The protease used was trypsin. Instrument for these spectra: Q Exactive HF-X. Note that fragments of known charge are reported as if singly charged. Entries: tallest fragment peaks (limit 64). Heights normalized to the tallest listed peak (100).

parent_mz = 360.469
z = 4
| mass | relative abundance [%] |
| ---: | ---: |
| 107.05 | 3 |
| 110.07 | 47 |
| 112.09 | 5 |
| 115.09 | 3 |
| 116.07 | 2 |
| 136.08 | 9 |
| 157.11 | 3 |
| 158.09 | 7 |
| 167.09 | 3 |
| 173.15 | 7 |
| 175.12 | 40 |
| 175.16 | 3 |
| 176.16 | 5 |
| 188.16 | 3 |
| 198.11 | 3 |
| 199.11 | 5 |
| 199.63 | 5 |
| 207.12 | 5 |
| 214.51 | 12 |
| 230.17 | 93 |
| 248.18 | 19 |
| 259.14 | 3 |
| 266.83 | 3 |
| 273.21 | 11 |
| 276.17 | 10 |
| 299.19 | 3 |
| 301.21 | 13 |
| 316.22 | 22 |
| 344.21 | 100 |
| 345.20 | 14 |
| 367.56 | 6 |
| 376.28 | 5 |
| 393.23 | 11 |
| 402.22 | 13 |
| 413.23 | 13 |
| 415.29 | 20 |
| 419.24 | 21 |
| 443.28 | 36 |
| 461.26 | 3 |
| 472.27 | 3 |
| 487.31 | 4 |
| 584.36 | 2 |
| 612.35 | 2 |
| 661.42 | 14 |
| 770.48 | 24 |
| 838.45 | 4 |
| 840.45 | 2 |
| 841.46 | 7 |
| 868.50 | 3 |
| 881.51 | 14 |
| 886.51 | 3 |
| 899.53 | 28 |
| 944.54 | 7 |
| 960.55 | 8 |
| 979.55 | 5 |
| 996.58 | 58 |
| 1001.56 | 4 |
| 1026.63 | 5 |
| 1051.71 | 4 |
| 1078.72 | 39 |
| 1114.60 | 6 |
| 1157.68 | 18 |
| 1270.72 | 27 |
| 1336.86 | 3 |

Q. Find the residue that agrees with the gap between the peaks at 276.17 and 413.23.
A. For a gap of 137.06, the match is histidine (H), with residue mass 137.06.

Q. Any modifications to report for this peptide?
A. Yes, this peptide carries a TMT 6/10/11-plex tag on the N-terminus and a TMT 6/10/11-plex tag on K5.

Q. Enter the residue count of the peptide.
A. Peptide length = 8 residues.

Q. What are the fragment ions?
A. Imm-H = 110.07; Imm-R-NH3 = 112.09; y(1)-H2O+ = 157.11; y(1)-NH3+ = 158.09; y(1)+ = 175.12; y(3)-H2O++ = 198.11; y(3)++ = 207.12; intact tag = 230.17; y(2)-NH3+ = 259.14; y(2)+ = 276.17; a(1)+ = 316.22; b(1)+ = 344.21; y(3)+ = 413.23; a(2)+ = 415.29; b(2)+ = 443.28; internal-EK[+229.1629] = 487.31; internal-PEK[+229.1629] = 584.36; y(4)+ = 770.48; y(5)-H2O+ = 881.51; y(5)+ = 899.53; y(6)-NH3+ = 979.55; y(6)+ = 996.58; b(5)+ = 1026.63

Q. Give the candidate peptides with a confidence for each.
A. [+229.1629]-NVPEK[+229.1629]HTR
Confidence: 0.99

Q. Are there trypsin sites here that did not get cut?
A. No cut occurred after K5, so the count is 1.

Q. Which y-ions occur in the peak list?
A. y1, y2, y3, y4, y5 and y6.

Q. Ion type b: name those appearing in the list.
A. b1, b2 and b5.

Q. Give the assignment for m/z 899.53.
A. The peak at m/z 899.53 is assigned to y(5)+, which represents the last 5 residues (EKHTR), charge 1+.